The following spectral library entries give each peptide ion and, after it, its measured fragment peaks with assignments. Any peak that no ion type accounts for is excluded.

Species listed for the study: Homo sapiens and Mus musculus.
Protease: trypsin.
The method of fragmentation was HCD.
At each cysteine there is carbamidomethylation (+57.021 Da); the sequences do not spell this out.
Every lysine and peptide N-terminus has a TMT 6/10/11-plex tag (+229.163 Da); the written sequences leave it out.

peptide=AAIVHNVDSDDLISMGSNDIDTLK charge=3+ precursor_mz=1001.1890
110.071	30% <immonium H>;
230.170	100% <whole tag>;
361.232	41% <b5^2>;
372.246	18% <b2>;
376.275	73% <y1>;
418.253	69% <b6^2>;
467.787	18% <b7^2>;
468.286	20% <b7^2 iso1>;
485.330	42% <b3>;
489.364	21% <y2>;
525.301	35% <b8^2>;
584.398	59% <b4>;
590.407	38% <y3>;
617.817	10% <b10-NH3^2>;
626.335	17% <b10^2>;
674.849	18% <b11-H2O^2>;
675.332	20% <b11-NH3^2>;
675.835	23% <b11-NH3^2 iso1>;
683.846	89% <b11^2>;
684.346	99% <b11^2 iso1>;
705.434	29% <y4>;
721.458	13% <b5>;
740.385	16% <b12^2>;
818.518	21% <y5>;
835.509	12% <b6>;
1409.722	13% <y11>;
1410.720	17% <y11 iso1>
Conf.: 99%

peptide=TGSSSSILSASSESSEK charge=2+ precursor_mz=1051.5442
230.169	100% <whole tag>;
303.222	8% <a1>;
331.217	17% <b1>;
376.274	43% <y1>;
388.239	11% <b2>;
447.277	9% <a3>;
475.271	15% <b3>;
505.315	14% <y2>;
534.308	12% <a4>;
562.302	14% <b4>;
592.349	20% <y3>;
621.340	10% <a5>;
649.335	19% <b5>;
679.379	33% <y4>;
708.370	18% <a6>;
718.357	9% <b6-H2O>;
736.365	55% <b6>;
808.410	8% <y5>;
821.455	22% <a7>;
831.435	12% <b7-H2O>;
849.450	46% <b7>;
895.461	12% <y6>;
962.531	41% <b8>;
982.486	29% <y7>;
1031.541	6% <b9-H2O>;
1042.534	19% <precursor-H2O^2>;
1049.560	18% <b9>;
1053.531	16% <y8>;
1102.594	7% <b10-H2O>;
1120.595	15% <b10>;
1140.551	36% <y9>;
1207.621	11% <b11>;
1253.637	29% <y10>;
1366.723	8% <y11>;
1423.723	10% <b13>;
1453.751	7% <y12>;
1726.805	6% <b16>;
1771.882	6% <y16>
Conf.: 99%

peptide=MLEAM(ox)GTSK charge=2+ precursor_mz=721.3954
230.169	64% <whole tag>;
333.215	8% <a1>;
361.210	21% <b1>;
376.275	15% <y1>;
446.300	4% <a2>;
463.307	12% <y2>;
474.294	12% <b2>;
564.354	3% <y3>;
575.341	6% <a3>;
603.337	17% <b3>;
621.376	15% <y4>;
674.375	11% <b4>;
689.392	100% <precursor-CH4SO^2>;
704.418	10% <y5-CH4SO>;
757.413	6% <b5-CH4SO>;
775.447	11% <y6-CH4SO>;
904.494	10% <y7-CH4SO>;
915.482	6% <b7-CH4SO>
Conf.: 99%

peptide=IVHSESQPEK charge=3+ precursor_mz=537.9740
110.071	20% <immonium H>;
199.071	3% <SE-H2O internal>;
216.097	4% <SQ internal>;
217.081	7% <SE internal>;
230.170	54% <whole tag>;
290.194	40% <b3^2>;
301.689	20% <y3^2>;
315.259	8% <a1>;
324.705	23% <b4-H2O^2>;
333.710	26% <b4^2>;
343.254	19% <b1>;
356.714	4% <y4-H2O^2>;
376.275	60% <y1>;
389.227	22% <b5-H2O^2>;
398.231	21% <b5^2>;
414.328	4% <a2>;
432.742	26% <b6-H2O^2>;
441.749	17% <b6^2>;
442.322	60% <b2>;
487.307	7% <y2-H2O>;
496.771	7% <b7-H2O^2>;
505.317	31% <y2>;
551.386	7% <a3>;
579.381	24% <b3>;
602.371	100% <y3>;
666.415	6% <b4>;
713.404	11% <y4-NH3>;
795.453	8% <b5>;
800.436	3% <y5-NH3>;
817.459	8% <y5>;
864.474	4% <b6-H2O>;
882.488	4% <b6>
Conf.: 99%